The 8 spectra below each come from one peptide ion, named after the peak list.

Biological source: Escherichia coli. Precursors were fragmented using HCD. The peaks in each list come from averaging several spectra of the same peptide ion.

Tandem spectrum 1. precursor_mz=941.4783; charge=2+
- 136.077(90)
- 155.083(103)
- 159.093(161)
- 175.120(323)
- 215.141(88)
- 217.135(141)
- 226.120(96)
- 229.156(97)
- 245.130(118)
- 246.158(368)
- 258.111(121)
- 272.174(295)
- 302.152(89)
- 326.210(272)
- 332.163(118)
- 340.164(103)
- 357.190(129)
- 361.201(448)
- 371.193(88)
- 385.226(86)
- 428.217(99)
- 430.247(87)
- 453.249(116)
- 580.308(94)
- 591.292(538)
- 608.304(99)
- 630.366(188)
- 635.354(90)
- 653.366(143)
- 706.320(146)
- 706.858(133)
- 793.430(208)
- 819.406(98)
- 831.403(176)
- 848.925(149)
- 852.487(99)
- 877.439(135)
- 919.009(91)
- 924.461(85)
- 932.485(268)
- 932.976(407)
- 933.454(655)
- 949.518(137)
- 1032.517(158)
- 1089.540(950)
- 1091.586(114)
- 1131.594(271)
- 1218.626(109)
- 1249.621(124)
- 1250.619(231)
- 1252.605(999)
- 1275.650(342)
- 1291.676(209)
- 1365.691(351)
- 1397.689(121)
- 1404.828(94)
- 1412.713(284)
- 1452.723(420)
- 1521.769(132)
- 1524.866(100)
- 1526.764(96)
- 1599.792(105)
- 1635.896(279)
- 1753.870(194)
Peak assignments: imm(Y) = 136.077, int GP = 155.083, imm(W) = 159.093, y_1 = 175.120, int PF-CO = 217.135, int PF = 245.130, int GPF = 302.152, int PFS = 332.163, y_2 = 361.201, b_4 = 430.247, y_4 = 591.292, int PFSLY = 608.304, b_6 = 630.366, y_5 = 706.320, b_7 = 793.430, y_6 = 819.406, y_14^2+ = 848.925, y_15^2+ = 877.439, precursor-H2O^2+ = 932.485, precursor-NH3^2+ = 932.976, y_7 = 933.454, b_9 = 949.518, y_8 = 1032.517, y_9 = 1089.540, y_10 = 1252.605, b_12 = 1291.676, y_11 = 1365.691, y_12 = 1452.723, b_14 = 1521.769, y_13 = 1599.792, y_15 = 1753.870
Peptide: KGPFSLYGVNIDTEWR
Probability correct: 99%
Next best: none
PTMs: none | Molecular formula: C87H128N22O25 | Source protein: tRNA U34 carboxymethyltransferase (cmoB, P76291) | Location: 91-106

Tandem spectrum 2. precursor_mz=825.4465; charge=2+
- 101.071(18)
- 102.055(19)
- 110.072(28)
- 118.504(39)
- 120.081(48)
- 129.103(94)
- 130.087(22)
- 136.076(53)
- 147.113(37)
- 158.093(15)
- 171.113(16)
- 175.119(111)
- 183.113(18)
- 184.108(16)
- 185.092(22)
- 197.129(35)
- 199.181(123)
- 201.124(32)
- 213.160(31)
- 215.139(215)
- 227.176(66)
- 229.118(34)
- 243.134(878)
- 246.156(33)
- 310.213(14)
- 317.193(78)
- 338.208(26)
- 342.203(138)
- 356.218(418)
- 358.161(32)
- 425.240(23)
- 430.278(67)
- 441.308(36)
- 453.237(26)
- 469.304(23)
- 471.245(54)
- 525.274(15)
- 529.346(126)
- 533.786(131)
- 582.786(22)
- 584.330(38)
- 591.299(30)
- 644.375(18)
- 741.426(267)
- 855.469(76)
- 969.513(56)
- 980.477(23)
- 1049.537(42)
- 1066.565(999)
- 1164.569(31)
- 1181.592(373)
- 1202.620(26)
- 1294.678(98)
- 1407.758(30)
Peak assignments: imm(E) = 102.055, y_1-NH3 = 158.093, y_1 = 175.119, int LI-CO = 199.181, int ID-CO = 201.124, int VI = 213.160, a_2 = 215.139, int LI = 227.176, int ID = 229.118, b_2 = 243.134, y_2 = 246.156, y_3 = 317.193, b_3-H2O = 338.208, int LID = 342.203, b_3 = 356.218, int PDVI = 425.240, y_4 = 430.278, a_4 = 441.308, b_4 = 469.304, int ELID = 471.245, y_10-NH3^2+ = 525.274, y_5 = 529.346, y_10^2+ = 533.786, y_11-NH3^2+ = 582.786, b_5 = 584.330, y_11^2+ = 591.299, y_6 = 644.375, y_7 = 741.426, y_8 = 855.469, y_9 = 969.513, y_10-NH3 = 1049.537, y_10 = 1066.565, y_11-NH3 = 1164.569, y_11 = 1181.592, y_12 = 1294.678, y_13 = 1407.758
Peptide: LELIDPNNPDVIAAR
Probability correct: 99%
Next best: none
PTMs: none | Molecular formula: C72H120N20O24

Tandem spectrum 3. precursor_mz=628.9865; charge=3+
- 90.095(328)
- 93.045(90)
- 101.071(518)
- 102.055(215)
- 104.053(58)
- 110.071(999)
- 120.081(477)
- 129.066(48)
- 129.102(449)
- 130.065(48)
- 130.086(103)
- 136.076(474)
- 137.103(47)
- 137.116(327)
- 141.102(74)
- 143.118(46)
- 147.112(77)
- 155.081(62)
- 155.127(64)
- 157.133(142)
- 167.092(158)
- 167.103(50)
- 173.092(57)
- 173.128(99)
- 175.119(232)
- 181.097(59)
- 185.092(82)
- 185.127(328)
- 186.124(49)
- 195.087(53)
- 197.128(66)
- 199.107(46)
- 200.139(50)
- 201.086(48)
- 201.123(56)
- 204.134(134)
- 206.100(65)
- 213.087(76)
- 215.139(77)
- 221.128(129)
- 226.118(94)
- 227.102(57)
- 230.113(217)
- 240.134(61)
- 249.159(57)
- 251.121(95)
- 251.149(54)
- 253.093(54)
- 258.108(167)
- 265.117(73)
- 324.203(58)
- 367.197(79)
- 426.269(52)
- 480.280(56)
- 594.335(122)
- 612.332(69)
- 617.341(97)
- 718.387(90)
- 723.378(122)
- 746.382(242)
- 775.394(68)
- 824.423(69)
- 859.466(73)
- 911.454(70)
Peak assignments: imm(Q) = 101.071, imm(E) = 102.055, imm(F) = 120.081, imm(Y) = 136.076, a_2 = 157.133, y_1 = 175.119, b_2 = 185.127, b_3-NH3 = 324.203, y_4 = 594.335, b_5 = 617.341, a_6 = 718.387, y_5 = 723.378, b_6 = 746.382, y_6 = 824.423, b_7 = 859.466, y_7 = 911.454
Peptide: LARFEELN(+0.98)STEYQKR
Probability correct: 99%
Next best: none
PTMs: deamidation on N8 | Molecular formula: C82H129N23O28 | Source protein: Energy-dependent translational throttle protein EttA (ettA, P0A9W3) | Location: 291-305

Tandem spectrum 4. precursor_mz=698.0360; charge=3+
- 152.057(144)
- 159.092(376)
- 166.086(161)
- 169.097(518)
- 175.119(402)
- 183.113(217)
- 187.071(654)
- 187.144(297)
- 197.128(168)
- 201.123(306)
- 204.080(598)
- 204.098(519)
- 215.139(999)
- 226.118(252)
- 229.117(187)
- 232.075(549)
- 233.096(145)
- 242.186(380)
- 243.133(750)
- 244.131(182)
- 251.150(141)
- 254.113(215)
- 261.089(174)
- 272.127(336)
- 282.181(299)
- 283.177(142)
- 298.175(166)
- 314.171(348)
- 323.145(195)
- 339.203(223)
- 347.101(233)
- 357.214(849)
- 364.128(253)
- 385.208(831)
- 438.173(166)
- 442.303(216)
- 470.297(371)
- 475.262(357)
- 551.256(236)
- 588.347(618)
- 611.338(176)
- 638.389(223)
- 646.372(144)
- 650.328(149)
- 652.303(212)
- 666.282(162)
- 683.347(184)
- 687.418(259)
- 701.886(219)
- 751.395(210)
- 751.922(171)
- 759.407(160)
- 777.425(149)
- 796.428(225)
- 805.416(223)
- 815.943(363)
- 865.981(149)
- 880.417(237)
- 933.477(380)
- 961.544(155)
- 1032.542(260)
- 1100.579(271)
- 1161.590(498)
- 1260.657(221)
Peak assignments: imm(W) = 159.092, y_1 = 175.119, a_2 = 215.139, b_2 = 243.133, b_3 = 314.171, y_4 = 475.262, y_5 = 588.347, y_6 = 687.418, y_10 = 1100.579
Peptide: LEALWEHLGNNQVLSVNR
Probability correct: 90%
Next best: none
PTMs: none | Molecular formula: C92H146N28O28

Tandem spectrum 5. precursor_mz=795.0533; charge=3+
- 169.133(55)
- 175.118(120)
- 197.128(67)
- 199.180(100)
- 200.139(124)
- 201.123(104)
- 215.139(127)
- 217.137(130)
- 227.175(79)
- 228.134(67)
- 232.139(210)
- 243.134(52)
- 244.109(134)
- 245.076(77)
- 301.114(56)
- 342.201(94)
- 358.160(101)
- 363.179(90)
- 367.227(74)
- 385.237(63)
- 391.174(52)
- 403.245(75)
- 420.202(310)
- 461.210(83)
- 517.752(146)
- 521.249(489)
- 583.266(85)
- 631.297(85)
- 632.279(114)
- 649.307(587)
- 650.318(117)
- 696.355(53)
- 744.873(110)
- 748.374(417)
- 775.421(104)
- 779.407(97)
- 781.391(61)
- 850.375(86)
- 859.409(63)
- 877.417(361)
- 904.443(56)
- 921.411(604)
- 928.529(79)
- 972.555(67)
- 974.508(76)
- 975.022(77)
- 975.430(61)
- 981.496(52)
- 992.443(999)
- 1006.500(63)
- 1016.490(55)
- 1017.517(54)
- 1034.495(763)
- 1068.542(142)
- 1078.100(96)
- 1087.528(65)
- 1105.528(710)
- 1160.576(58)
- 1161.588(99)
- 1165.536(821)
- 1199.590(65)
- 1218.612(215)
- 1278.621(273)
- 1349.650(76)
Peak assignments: y_1 = 175.118, int IL-CO = 199.180, int VQ-CO = 200.139, int IL = 227.175, int VQ = 228.134, y_2 = 232.139, int DE = 245.076, int ILD = 342.201, int LDE = 358.160, y_3 = 363.179, y_4 = 420.202, b_8^2+ = 461.210, b_9^2+ = 517.752, y_5 = 521.249, b_10^2+ = 583.266, y_6-H2O = 631.297, y_6-NH3 = 632.279, y_6 = 649.307, y_6 M+1 = 650.318, b_12^2+ = 696.355, y_7 = 748.374, b_7 = 850.375, y_8-H2O = 859.409, y_8 = 877.417, b_8 = 921.411, y_9 = 992.443, a_9 = 1006.500, b_9-H2O = 1016.490, b_9 = 1034.495, y_10 = 1105.528, b_10 = 1165.536, y_11 = 1218.612, b_11 = 1278.621, y_12 = 1349.650
Peptide: KLC(+57.02)DEFGALMILDEVQTGMGR
Probability correct: 99%
Next best: none
PTMs: carbamidomethylation on C3 | Molecular formula: C101H167N27O33S3 | Source protein: Putrescine aminotransferase (patA, P42588) | Location: 259-279

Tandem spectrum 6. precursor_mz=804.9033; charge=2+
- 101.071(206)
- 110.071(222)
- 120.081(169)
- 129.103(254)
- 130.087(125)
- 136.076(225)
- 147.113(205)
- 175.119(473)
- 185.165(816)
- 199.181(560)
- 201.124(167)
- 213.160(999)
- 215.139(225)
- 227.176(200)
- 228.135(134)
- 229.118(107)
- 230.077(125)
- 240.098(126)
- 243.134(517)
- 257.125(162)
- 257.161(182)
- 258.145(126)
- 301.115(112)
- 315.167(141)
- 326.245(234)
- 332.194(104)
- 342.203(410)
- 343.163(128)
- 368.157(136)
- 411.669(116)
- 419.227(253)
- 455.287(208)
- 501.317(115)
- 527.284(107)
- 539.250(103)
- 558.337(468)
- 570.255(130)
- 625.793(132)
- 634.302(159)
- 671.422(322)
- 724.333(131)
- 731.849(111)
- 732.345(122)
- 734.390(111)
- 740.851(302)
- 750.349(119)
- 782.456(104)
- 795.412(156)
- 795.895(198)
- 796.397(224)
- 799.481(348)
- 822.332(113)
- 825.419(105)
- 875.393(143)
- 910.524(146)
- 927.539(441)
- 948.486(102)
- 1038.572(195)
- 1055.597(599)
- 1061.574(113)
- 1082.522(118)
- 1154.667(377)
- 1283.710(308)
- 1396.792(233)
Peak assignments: imm(Q) = 101.071, y_1-H2O = 129.103, y_1-NH3 = 130.087, y_1 = 147.113, a_2 = 199.181, b_2 = 227.176, int NAA = 257.125, y_2-H2O = 257.161, y_2-NH3 = 258.145, int DNA = 301.115, y_3-NH3 = 315.167, y_3 = 332.194, b_3 = 342.203, int LDN = 343.163, y_4 = 419.227, b_5 = 527.284, y_13-NH3^2+ = 625.793, y_13^2+ = 634.302, precursor-H2O^2+ = 795.895, precursor-NH3^2+ = 796.397, b_8 = 822.332, y_11 = 1082.522
Peptide: LLDNAAADLAAISGQK and a potassium ion in place of a proton (+37.956 Da), position not fixed by the fragments
Probability correct: 90%
Next best: none
Source protein: Large ribosomal subunit protein uL5 (rplE, P62399) | Location: 49-64

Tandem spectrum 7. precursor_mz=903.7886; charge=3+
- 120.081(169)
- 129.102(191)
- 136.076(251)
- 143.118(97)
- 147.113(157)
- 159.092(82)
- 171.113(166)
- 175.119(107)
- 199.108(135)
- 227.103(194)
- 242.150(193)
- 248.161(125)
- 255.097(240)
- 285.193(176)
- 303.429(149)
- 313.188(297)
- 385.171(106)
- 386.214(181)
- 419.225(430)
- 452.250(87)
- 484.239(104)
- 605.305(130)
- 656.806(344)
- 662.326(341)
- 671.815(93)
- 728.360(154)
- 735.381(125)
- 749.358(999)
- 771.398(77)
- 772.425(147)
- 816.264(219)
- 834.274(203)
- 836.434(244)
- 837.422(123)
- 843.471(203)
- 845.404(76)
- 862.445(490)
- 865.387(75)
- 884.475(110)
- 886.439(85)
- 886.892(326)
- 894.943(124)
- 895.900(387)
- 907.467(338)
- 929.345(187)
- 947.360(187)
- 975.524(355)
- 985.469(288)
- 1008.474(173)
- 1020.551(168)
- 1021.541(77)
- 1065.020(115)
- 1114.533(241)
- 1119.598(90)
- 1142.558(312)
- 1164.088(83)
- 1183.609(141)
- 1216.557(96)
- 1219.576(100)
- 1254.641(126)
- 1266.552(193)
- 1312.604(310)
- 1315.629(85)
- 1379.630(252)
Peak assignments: imm(Y) = 136.076, y_1 = 175.119, b_13^2+ = 671.815, b_14^2+ = 728.360, y_6 = 735.381, b_7 = 771.398, y_7-CH4SO = 772.425, y_7 = 836.434, y_8-CH4SO = 843.471, b_16^2+ = 845.404, b_8 = 884.475, y_8 = 907.467, y_9 = 1020.551, y_9 M+1 = 1021.541, y_10 = 1183.609, y_11 = 1254.641
Peptide: KNESQLALDGGDNLAYIATSM(+15.99)VNLR
Probability correct: 90%
Next best: none
PTMs: oxidation on M21 | Molecular formula: C114H189N33O41S | Source protein: Peptide chain release factor RF3 (prfC, P0A7I4) | Location: 488-512

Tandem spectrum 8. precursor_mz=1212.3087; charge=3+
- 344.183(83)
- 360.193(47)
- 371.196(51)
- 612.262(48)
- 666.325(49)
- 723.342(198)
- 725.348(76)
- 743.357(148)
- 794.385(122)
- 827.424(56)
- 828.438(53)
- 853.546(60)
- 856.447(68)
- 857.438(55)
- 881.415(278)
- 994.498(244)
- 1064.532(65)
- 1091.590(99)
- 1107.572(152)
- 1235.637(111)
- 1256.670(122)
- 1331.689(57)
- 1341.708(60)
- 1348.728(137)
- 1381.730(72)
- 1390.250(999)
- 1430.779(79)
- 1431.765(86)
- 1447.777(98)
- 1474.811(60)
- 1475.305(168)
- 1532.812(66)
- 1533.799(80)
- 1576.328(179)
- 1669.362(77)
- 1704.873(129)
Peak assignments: int IAGE = 371.196, y_5 = 666.325, y_6 = 723.342, b_8-H2O = 725.348, b_8 = 743.357, y_7 = 794.385, a_9 = 828.438, b_9 = 856.447, b_9 M+1 = 857.438, y_8 = 881.415, y_9 = 994.498, y_10 = 1107.572, y_11 = 1235.637, y_22^2+ = 1256.670, y_12-NH3 = 1331.689, y_24^2+ = 1341.708, y_12 = 1348.728, y_25-NH3^2+ = 1381.730, y_25^2+ = 1390.250, y_13-NH3 = 1430.779, y_13-NH3 M+1 = 1431.765, y_13 = 1447.777, y_27^2+ = 1475.305, y_28^2+ = 1532.812, y_29^2+ = 1576.328, y_31^2+ = 1669.362, y_32^2+ = 1704.873
Peptide: LIAGESDGLPGITIDRFGN(+0.98)FLVLQLLSAGAEYQR
Probability correct: 99%
Next best: none
PTMs: deamidation on N19 | Molecular formula: C164H260N42O51 | Source protein: Ribosomal RNA large subunit methyltransferase I (rlmI, P75876) | Location: 104-137